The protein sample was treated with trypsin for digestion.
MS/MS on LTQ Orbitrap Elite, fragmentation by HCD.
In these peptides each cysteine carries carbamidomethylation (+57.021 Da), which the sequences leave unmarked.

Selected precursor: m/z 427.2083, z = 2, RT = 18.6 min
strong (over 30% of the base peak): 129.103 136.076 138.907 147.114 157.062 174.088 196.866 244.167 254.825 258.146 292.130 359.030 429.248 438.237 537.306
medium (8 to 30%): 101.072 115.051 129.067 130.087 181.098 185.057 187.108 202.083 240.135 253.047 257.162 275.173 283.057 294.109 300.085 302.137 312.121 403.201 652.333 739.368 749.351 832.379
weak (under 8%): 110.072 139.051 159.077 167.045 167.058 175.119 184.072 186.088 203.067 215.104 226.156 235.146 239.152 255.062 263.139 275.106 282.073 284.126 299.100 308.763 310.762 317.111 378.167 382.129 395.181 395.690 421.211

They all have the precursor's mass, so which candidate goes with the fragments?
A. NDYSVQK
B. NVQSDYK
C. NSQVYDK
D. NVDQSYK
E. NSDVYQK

E. A count of matched b and y ions gives 3 for A, 2 for B, 4 for C, 3 for D and 8 for E.

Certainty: 0.99
Labelled peaks:
101.072	immonium Q
129.103	y1-H2O
130.087	y1-NH3
136.076	immonium Y
147.114	y1
174.088	a2
184.072	b2-H2O
185.057	b2-NH3
202.083	b2
257.162	y2-H2O
258.146	y2-NH3
275.173	y2
284.126	internal SDV-H2O
299.100	b3-H2O
300.085	b3-NH3
302.137	internal SDV
317.111	b3
378.167	internal DVY
421.211	y3-NH3
438.237	y3
537.306	y4
652.333	y5
739.368	y6